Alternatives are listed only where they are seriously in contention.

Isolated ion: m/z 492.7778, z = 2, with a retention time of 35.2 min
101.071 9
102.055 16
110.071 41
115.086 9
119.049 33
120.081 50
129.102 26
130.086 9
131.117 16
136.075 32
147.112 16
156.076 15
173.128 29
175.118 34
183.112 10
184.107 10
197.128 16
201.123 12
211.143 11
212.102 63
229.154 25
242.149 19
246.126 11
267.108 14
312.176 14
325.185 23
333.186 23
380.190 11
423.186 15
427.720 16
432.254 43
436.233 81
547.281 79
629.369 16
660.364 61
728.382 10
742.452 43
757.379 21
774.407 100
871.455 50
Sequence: IPNIDVTGR, probability 99%
Modified residues: none
Chemical formula: C42H73N13O14
Monoisotopic mass: 983.5400 Da
Explained intensity: 59%
Source protein: Xanthine dehydrogenase/oxidase-like isoform X1 (LOC116306789, A0A6P8IZV5)
Position in protein: 737-745
Residues whose order the peaks leave open: T7-G8
Matched peaks: 175.118 (y1), 333.186 (y3), 432.254 (y4), 547.281 (y5), 660.364 (y6), 774.407 (y7), 871.455 (y8), 436.233 (y8++), 211.143 (b2), 325.185 (b3), 757.379 (y7-NH3), 427.720 (y8-NH3++), 173.128 (internal VT-CO), 183.112 (internal VT-H2O), 184.107 (internal PN-CO), 201.123 (internal VT), 212.102 (internal PN)

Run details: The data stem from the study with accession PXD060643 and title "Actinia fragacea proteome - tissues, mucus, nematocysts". In terms of species, the sample is from Actinia fragacea. Recorded for this sample: extract: SDT buffer protein extract, trypsin digest. The digestion used trypsin. The measurements were made on Q Exactive HF.